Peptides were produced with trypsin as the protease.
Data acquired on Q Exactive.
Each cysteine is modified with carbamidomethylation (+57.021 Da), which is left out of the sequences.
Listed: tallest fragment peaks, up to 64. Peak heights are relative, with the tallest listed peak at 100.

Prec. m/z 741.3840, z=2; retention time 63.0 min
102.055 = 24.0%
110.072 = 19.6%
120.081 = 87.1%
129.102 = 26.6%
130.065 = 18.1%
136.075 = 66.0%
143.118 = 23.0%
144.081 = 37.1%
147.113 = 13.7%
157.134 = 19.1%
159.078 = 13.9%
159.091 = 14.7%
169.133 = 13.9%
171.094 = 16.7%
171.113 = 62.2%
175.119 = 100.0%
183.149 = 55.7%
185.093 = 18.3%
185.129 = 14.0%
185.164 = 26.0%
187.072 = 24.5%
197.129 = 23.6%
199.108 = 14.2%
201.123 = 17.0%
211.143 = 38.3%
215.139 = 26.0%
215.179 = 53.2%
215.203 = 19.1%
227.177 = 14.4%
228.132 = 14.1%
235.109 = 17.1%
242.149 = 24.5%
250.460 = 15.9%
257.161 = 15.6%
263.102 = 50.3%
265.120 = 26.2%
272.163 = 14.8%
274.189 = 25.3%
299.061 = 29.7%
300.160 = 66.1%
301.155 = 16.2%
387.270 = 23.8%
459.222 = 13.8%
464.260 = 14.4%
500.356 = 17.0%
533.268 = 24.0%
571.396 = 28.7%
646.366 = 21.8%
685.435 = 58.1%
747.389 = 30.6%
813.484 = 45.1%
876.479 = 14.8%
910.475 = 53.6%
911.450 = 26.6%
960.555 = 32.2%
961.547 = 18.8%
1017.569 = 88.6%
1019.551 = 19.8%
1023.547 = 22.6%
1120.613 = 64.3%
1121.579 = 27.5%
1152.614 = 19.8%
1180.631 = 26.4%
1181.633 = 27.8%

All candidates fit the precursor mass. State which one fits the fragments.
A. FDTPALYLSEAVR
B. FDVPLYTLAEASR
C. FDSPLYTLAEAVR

Best fit: B

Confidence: 99%
Peak assignments: imm. E (102.06), imm. F (120.08), imm. Y (136.08), y1 (175.12), a2 (235.11), b2 (263.10), b4 (459.22), y5 (533.27), y7 (747.39), y8 (910.48), y9 (1023.55), y10 (1120.61)
Probable second peptide in the scan: LGEYGFQNALIVR (2+), giving b2 (171.11), y2 (274.19), y3 (387.27), y4 (500.36), y5 (571.40), y6 (685.44), y8 (960.56)